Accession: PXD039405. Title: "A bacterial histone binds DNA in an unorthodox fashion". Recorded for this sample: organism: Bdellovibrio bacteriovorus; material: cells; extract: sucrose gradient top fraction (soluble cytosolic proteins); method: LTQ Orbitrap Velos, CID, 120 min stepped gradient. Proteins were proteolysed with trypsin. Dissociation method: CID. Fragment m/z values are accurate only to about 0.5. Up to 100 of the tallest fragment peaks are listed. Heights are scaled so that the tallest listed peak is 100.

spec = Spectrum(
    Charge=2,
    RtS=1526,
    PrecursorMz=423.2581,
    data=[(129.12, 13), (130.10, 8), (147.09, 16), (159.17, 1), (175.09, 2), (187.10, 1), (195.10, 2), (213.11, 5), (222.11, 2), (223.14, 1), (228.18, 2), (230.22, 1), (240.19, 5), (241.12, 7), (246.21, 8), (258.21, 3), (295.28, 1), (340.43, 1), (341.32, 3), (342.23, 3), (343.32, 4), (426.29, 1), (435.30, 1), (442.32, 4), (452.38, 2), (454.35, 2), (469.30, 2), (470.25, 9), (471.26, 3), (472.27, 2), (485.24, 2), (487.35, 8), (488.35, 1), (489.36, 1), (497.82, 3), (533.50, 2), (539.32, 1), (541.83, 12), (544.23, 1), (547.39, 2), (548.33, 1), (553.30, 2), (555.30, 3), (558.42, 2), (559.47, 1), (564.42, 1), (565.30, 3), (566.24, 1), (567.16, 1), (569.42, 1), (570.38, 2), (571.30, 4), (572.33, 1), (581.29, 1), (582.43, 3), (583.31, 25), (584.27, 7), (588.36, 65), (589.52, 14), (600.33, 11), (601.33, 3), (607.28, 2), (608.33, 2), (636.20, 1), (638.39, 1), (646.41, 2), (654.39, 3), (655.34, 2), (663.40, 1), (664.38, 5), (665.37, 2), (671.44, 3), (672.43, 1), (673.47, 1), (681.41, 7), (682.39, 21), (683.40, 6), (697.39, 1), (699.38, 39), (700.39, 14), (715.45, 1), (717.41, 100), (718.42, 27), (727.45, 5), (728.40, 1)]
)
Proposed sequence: KETQLVK
Certainty: 98%
Other candidates: none
Mods: none | Calculated mass: 844.5018 Da | Precursor mass error: -0.2 ppm | Share of listed intensity explained: 72% | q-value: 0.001 | Protein match: HNH nuclease domain-containing protein (B9G79_15040, A0A1Z3NBE2) | Position in protein: 116-122 | Measured neutral mass: 844.502 Da | Residues whose order the peaks leave open: T3-L5
Peak identities:
mz,ion
717.41,y6
588.36,y5
699.38,b6
718.42,y6 iso1
583.31,b5-NH3
682.39,b6-NH3
147.09,y1
589.52,y5 iso1
129.12,y1-H2O
600.33,b5
470.25,b4-NH3 or y4-NH3
246.21,y2
681.41,b6-H2O
241.12,b2-NH3
584.27,b5-NH3 iso1
683.40,b6-NH3 iso1
240.19,b2-H2O
571.30,y5-NH3
258.21,b2
601.33,b5 iso1
671.44,a6
570.38,y5-H2O
228.18,y2-H2O
572.33,y5-NH3 iso1